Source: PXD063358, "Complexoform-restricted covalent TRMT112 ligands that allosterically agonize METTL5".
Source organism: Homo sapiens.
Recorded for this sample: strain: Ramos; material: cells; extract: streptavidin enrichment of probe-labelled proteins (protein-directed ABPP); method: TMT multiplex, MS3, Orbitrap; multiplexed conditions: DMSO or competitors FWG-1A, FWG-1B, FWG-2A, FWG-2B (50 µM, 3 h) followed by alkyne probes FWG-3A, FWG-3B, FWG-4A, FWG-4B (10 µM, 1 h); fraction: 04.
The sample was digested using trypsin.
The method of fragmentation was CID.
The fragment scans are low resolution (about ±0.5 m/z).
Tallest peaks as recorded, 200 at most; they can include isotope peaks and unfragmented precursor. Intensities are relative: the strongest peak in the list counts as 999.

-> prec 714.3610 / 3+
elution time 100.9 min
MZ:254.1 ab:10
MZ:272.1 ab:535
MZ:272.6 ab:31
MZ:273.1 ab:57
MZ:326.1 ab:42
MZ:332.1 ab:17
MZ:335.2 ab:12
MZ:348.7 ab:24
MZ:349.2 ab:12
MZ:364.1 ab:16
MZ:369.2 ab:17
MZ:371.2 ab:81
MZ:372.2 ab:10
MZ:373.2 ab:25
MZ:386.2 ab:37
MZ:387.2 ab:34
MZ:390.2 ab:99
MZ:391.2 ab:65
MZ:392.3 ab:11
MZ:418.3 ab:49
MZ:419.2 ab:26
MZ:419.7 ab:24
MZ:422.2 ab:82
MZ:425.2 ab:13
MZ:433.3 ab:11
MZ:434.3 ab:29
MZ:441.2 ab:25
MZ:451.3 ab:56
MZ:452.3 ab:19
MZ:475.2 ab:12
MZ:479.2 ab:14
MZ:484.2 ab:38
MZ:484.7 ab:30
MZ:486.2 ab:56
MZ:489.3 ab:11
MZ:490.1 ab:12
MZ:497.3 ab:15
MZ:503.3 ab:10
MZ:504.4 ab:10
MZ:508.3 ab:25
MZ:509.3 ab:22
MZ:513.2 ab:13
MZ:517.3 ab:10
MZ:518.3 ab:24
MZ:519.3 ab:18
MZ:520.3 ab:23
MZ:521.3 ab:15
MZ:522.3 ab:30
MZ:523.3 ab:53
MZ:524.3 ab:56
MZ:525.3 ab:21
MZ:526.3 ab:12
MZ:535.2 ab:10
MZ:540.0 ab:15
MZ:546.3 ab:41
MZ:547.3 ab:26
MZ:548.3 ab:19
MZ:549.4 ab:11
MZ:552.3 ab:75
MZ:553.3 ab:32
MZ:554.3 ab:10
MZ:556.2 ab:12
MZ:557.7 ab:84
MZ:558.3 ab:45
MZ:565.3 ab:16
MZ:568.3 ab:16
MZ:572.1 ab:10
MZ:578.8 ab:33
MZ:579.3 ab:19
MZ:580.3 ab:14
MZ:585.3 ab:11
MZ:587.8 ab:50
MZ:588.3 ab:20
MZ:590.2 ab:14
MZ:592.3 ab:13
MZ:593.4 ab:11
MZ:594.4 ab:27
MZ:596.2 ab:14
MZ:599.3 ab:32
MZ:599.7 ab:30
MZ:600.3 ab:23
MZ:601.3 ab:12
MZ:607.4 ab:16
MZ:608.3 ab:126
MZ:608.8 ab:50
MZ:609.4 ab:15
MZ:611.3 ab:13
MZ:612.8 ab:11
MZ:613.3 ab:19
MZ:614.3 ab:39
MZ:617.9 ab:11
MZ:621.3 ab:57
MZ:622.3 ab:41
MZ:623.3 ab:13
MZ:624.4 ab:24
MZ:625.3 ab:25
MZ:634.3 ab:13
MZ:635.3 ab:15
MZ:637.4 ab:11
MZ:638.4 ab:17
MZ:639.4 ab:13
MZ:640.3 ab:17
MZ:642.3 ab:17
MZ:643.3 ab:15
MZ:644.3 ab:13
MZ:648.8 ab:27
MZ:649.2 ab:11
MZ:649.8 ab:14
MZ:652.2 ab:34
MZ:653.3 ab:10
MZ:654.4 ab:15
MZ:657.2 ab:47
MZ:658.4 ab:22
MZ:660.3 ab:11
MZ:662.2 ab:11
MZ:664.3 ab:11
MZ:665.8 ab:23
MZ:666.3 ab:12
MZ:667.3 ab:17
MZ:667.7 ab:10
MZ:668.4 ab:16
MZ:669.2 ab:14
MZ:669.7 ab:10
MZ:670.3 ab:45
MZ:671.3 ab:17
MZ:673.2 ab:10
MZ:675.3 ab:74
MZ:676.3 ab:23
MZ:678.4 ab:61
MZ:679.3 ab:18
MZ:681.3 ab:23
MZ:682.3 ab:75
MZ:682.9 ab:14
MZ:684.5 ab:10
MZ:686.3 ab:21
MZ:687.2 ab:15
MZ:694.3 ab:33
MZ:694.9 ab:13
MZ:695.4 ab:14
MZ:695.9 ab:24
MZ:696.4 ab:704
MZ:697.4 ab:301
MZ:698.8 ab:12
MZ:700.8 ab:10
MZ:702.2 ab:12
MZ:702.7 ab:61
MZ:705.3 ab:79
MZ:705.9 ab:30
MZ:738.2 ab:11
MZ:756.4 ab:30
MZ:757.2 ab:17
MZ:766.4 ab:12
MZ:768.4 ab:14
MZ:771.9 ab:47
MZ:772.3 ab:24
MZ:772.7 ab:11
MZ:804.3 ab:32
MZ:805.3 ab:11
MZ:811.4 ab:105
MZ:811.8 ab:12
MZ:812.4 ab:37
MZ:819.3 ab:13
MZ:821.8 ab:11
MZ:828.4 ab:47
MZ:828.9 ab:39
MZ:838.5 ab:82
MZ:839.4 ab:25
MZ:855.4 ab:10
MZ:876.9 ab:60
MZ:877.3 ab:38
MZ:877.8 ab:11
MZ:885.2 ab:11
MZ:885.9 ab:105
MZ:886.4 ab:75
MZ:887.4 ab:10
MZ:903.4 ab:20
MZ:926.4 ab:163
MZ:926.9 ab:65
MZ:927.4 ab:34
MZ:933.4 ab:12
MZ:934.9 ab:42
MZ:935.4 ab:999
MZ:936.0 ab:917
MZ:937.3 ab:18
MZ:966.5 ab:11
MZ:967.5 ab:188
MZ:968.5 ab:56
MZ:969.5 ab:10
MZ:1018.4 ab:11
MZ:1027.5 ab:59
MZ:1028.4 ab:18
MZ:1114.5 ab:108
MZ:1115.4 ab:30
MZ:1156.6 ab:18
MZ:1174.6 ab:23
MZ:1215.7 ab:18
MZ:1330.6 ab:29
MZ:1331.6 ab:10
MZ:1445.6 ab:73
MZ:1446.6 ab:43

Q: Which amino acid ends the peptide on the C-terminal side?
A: It is arginine (R).

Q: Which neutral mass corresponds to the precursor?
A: By the relation M = (m/z − 1.00728) × 3, M is 2140.061 Da.

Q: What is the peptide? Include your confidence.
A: [TMTpro]-IQEYEFTDDPIDVPR
Probability: 0.99
Next best: none in contention

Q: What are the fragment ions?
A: 272.1 (y2), 371.2 (y3), 372.2 (y3 M+1), 390.2 (a1), 418.3 (b1), 486.2 (y4), 518.3 (a2), 546.3 (b2), 557.7 (b6^2+), 587.8 (y10^2+), 608.3 (b7^2+), 652.2 (y11^2+), 665.8 (b8^2+), 675.3 (b3), 676.3 (b3 M+1), 678.4 (y6-H2O), 679.3 (y6-H2O M+1), 696.4 (y6), 697.4 (y6 M+1), 811.4 (y7), 828.4 (b11^2+), 838.5 (b4), 839.4 (b4 M+1), 885.9 (b12^2+), 926.4 (y8), 935.4 (b13^2+), 967.5 (b5), 968.5 (b5 M+1), 1027.5 (y9), 1028.4 (y9 M+1), 1114.5 (b6), 1115.4 (b6 M+1), 1174.6 (y10), 1330.6 (b8), 1331.6 (b8 M+1), 1445.6 (b9), 1446.6 (b9 M+1)

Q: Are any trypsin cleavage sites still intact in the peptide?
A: Zero.

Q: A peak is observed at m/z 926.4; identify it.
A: That's y8 at m/z 926.4, in other words the last 8 residues (DDPIDVPR), charge 1+.

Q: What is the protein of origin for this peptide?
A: Transcriptional adapter 3 (TADA3, O75528), residues 130 to 144.